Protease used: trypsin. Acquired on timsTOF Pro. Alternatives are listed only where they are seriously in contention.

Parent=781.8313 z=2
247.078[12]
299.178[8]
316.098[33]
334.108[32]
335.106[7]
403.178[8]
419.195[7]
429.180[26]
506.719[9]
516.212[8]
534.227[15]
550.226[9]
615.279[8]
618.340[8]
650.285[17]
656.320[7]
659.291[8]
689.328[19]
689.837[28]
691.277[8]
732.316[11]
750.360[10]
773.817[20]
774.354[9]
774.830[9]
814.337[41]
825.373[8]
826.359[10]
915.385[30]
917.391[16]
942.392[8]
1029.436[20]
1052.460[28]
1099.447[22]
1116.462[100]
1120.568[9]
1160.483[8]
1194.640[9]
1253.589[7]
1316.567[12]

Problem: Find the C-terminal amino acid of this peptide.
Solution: Residue: arginine (R).

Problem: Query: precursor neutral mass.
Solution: 1561.648 Da, which is the difference m/z − 1.00728 multiplied by 2.

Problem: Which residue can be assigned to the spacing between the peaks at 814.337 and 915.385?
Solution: They sit 101.048 apart, and that matches threonine (T) (residue mass 101.048).

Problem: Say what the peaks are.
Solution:
1116.46	y9+
814.34	y6+
316.10	b3-H2O+
334.11	b3+
915.39	y7+
429.18	b4-H2O+
1099.45	y9-NH3+
1029.44	y8+
650.29	y11-NH3++
534.23	b5+
247.08	b2+
1316.57	y11+
550.23	y9-NH3++
615.28	y10++
516.21	b5-H2O+
419.20	int MSIS

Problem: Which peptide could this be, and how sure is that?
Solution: DMSISNTTM(ox)DEFR
How sure: 99%

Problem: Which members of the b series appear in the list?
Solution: b2, b3 and b5.

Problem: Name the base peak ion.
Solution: The peak at m/z 1116.462 comes from y9+, that is, the last 9 residues (SNTTMDEFR), charge 1+.

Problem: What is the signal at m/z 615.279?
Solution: The ion at m/z 615.279 is y10++, corresponding to the last 10 residues (ISNTTMDEFR), charge 2+.

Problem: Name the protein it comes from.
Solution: Cullin-3 (CUL3, Q13618), residues 476 to 488.